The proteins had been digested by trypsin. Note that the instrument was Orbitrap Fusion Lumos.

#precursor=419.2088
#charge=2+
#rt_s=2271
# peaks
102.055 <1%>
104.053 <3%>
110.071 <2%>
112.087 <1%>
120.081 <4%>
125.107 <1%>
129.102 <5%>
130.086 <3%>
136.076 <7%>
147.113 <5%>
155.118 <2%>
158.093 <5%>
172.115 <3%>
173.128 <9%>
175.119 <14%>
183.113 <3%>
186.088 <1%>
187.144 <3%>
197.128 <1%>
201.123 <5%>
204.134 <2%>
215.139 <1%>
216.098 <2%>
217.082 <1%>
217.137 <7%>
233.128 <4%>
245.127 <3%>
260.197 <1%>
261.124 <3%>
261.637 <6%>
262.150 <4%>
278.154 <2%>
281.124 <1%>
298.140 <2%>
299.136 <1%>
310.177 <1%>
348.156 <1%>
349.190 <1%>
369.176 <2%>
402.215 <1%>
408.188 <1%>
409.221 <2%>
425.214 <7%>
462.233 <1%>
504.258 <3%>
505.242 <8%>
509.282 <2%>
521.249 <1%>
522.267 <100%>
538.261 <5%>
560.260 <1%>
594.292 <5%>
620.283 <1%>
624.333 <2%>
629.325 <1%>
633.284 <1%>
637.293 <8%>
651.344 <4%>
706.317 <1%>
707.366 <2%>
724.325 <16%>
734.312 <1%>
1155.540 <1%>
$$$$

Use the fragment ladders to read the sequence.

Converting the precursor at m/z 419.2088 (2+) to neutral mass gives 836.403 Da.

y ions: C-terminus first, starting mass water plus a proton (19.018):
y1 175.119: +156.101 = R
y2 262.150: +87.031 = S
y3 425.214: +163.064 = Y
y4 522.267: +97.053 = P
y5 637.293: +115.026 = D
y6 724.325: +87.032 = S
End of the y ladder to MH+: 113.09 = L/I

Match: LSDPYSR, calculated mass 836.403 Da. Caveat: nothing in these steps tells L from I.

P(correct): 0.99
Annotation: 112.087 [Imm-R-NH3], 136.076 [Imm-Y], 158.093 [y1-NH3], 173.128 [a2], 175.119 [y1], 183.113 [b2-H2O], 201.123 [b2], 233.128 [internal-PY-CO], 245.127 [y2-NH3], 261.124 [internal-PY], 261.637 [y4²⁺], 262.150 [y2], 298.140 [b3-H2O], 348.156 [internal-PYS], 408.188 [y3-NH3], 425.214 [y3], 504.258 [y4-H2O], 505.242 [y4-NH3], 522.267 [y4], 637.293 [y5], 706.317 [y6-H2O], 724.325 [y6]